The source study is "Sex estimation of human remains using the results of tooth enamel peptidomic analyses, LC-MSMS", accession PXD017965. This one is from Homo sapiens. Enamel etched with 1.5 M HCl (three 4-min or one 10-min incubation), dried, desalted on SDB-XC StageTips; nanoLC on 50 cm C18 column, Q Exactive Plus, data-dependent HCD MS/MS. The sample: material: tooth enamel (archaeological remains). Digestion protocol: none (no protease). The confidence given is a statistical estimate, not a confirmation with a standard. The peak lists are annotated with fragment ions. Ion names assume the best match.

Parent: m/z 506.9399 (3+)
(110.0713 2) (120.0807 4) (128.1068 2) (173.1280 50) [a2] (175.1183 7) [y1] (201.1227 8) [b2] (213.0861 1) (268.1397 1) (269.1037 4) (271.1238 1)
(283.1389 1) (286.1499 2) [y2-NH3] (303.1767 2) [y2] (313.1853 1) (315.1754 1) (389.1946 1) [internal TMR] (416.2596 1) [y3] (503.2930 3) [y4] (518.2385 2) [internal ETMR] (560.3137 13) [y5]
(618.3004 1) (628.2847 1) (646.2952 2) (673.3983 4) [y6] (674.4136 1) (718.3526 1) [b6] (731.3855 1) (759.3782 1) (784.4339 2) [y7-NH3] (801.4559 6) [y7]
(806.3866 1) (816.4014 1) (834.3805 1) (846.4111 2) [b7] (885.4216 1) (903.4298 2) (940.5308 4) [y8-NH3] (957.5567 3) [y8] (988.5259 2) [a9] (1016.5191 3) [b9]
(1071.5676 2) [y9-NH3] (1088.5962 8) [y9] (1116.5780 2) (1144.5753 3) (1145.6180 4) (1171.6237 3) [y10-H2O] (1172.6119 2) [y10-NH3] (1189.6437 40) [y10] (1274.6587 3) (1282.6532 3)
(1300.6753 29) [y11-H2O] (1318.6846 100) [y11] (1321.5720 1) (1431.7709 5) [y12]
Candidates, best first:
* SLETMRQLGSLQR - 99%
Chemical formula: C62H111N21O21S
Precursor error: -0.4 ppm
Bonds covered: 12 of 12
From protein: Ameloblastin (AMBN, Q9NP70)
Residues whose order the peaks leave open: none